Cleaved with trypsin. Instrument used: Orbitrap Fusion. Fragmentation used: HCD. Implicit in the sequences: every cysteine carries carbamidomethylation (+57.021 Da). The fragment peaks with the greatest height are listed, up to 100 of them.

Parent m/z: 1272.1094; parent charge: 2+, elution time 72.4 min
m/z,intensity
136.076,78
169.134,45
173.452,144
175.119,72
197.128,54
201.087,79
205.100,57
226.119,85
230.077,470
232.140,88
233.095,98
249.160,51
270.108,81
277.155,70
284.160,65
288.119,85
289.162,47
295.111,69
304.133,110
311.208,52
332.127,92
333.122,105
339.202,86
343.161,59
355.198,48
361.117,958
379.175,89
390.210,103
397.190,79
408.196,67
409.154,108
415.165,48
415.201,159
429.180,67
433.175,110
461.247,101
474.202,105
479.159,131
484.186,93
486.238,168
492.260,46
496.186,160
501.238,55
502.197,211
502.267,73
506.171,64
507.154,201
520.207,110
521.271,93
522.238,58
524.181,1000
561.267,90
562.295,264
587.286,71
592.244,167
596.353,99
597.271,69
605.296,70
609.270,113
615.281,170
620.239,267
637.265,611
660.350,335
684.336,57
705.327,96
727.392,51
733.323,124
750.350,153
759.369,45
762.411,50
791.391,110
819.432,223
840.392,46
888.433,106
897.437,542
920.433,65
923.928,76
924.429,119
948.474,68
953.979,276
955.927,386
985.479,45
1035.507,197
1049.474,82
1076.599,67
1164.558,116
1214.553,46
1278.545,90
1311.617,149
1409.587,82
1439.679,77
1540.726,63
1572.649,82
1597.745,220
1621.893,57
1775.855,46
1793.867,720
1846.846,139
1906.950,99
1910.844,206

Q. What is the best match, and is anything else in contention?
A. DNMYILPVGTQFESEGTVTATNR
Confidence: very strong, 99%

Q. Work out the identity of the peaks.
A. 136.076: imm. Y | 169.134: int PV-CO | 175.119: y1 | 197.128: int PV | 230.077: b2 | 249.160: int YI-CO | 270.108: int EGT-H2O | 277.155: int YI | 288.119: int EGT | 289.162: y2 | 295.111: int MY | 333.122: a3 | 355.198: int PVGT | 361.117: b3 | 390.210: y3 | 408.196: int MYI | 409.154: int NMY | 461.247: y4 | 496.186: a4 | 506.171: b4-H2O | 507.154: b4-NH3 | 522.238: int NMYI | 524.181: b4 | 562.295: y5 | 609.270: a5 | 620.239: b5-NH3 | 637.265: b5 | 733.323: b6-NH3 | 750.350: b6 | 762.411: y7 | 819.432: y8 | 840.392: y16-NH3^2+ | 888.433: y17-H2O^2+ | 897.437: y17^2+ | 948.474: y9 | 953.979: y18^2+ | 985.479: b9-H2O | 1035.507: y10 | 1164.558: y11 | 1311.617: y12 | 1439.679: y13 | 1540.726: y14 | 1597.745: y15 | 1775.855: y17-H2O | 1793.867: y17 | 1906.950: y18

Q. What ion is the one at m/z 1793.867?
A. The annotation at m/z 1793.867 is y17, which stands for the last 17 residues (PVGTQFESEGTVTATNR), charge 1+.

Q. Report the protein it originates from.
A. Formate dehydrogenase, catalytic subunit alpha FdhA (fdhA3, A0AA86AQU3, Sulfurospirillum multivorans), residues 507 to 529.

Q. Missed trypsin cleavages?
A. None were missed.